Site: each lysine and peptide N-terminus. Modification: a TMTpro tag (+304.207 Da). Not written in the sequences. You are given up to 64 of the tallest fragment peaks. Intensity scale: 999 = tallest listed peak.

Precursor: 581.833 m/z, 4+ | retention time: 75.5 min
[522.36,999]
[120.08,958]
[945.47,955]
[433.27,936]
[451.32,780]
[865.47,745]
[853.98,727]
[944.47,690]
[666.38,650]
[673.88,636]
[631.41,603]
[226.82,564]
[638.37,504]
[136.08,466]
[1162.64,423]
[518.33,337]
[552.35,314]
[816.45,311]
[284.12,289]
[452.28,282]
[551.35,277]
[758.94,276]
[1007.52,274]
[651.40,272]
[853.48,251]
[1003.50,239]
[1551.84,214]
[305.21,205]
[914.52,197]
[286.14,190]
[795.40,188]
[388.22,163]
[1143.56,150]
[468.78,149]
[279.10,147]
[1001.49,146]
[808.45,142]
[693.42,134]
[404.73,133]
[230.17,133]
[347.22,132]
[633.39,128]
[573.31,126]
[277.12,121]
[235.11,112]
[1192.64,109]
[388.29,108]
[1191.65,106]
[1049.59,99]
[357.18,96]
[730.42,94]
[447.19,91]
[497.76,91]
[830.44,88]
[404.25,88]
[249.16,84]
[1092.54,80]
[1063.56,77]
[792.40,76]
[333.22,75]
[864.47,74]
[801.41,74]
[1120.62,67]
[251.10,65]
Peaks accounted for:
* 226.82 = y3+++
* 404.25 = y4++
* 468.78 = y5++
* 1162.64 = y7+
* 388.22 = y7+++
* 638.37 = y8++
* 673.88 = y9++
* 730.42 = y10++
* 758.94 = y11++
* 816.45 = y12++
* 433.27 = b1+
* 693.42 = b3+
* 808.45 = b4+
* 865.47 = b5+
* 1049.59 = b7+
* 573.31 = y7-NH3++
* 864.47 = y13-NH3++
* 552.35 = a2+
* 286.14 = internal-IDG
* 357.18 = internal-DGLA
* 633.39 = internal-EKA
* 120.08 = imm. F
* 305.21 = whole tag
Possible identities:
1) QFIDGLALPEEEKAR (confidence 0.99)
Bonds covered: 10 of 14

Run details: Proteins were cut into peptides with trypsin. Note that the instrument was Orbitrap Fusion Lumos.